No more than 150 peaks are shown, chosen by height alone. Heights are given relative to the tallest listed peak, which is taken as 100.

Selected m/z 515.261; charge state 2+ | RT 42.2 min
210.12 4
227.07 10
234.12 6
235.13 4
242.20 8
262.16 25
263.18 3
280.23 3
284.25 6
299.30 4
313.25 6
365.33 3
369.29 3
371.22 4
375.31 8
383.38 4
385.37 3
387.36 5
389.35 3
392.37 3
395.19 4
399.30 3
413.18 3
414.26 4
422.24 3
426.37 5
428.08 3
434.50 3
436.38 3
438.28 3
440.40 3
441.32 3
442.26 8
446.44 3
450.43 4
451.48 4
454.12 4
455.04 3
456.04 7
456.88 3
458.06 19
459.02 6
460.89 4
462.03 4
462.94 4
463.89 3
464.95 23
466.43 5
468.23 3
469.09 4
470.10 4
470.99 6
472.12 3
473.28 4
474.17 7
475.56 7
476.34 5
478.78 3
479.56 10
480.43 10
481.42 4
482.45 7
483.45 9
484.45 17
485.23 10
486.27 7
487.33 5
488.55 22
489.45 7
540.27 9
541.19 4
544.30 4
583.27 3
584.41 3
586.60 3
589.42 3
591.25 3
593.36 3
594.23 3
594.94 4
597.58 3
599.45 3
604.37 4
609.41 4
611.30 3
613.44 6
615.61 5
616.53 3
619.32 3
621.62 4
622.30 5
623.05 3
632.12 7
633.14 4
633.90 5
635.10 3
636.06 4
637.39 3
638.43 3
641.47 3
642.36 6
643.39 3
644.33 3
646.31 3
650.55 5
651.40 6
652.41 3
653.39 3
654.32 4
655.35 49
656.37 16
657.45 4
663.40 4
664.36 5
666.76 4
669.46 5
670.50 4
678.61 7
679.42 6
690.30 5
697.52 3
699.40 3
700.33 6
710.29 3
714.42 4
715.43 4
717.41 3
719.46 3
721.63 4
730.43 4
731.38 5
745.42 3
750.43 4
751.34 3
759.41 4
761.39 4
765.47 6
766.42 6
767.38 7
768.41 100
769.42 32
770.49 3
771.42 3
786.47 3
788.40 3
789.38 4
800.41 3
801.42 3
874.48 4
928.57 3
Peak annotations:
234.12 a2
242.20 y2
262.16 b2
313.25 y3
464.95 y8(2+)
540.27 y5
541.19 y5 M+1
655.35 y6
656.37 y6 M+1
700.33 b6-17
717.41 b6
768.41 y7
769.42 y7 M+1
788.40 b7
Call: TC(+57.02)LDNLASK(+8.01)
How sure: firm, 99%
Also possible: none
PTMs: carbamidomethylation on C2 and a heavy SILAC label on K9
Molecular formula: C35[13C]6H72N10[15N]2O16S
Calculated monoisotopic mass: 1028.5052 Da
Matched intensity: 32%
Bonds covered: 6 of 8
Organism: Homo sapiens
Order not shown by the fragments: N5-L6, S8-K9

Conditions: The sample was obtained from Homo sapiens. Sample conditions: strain: RPE-1; material: cell lysate; extract: GFP nanotrap immunoprecipitation; silac channels: GFP (light), GFP-SNX3 (medium), GFP-SNX12 (heavy). The digest was prepared with trypsin. Precursors were fragmented using CID; instrument: LTQ Orbitrap Velos. Fragment masses are of low resolution, good to about 0.5 m/z.